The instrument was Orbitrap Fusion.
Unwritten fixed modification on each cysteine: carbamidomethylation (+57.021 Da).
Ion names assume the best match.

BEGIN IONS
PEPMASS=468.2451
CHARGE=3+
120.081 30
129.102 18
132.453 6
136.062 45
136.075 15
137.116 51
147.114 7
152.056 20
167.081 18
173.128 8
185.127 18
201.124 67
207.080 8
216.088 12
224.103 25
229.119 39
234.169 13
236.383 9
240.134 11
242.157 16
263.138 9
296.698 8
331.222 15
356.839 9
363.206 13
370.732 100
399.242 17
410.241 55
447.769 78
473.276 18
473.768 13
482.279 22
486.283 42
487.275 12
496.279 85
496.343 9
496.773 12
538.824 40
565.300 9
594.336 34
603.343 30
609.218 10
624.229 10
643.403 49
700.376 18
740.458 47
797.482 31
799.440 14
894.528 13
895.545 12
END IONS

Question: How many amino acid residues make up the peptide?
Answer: Residue count: 13.

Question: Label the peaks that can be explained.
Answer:
y_1: 185.127
a_2: 201.124
b_2: 229.119
internal PK[+8.0142]: 234.169
internal PPK[+8.0142]: 331.222
y_7++: 370.732
y_8++: 399.242
y_4: 410.241
y_9++: 447.769
y_10-H3PO4++: 482.279
y_11-H3PO4++: 538.824
b_6-H3PO4: 565.300
y_12-H3PO4++: 603.343
y_6: 643.403
y_7: 740.458
y_8: 797.482
y_9: 894.528
y_9 isotope: 895.545

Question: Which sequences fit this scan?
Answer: {"VELS[+79.9663]PGPPK[+8.0142]PAGR[+10.0083]": "99%"}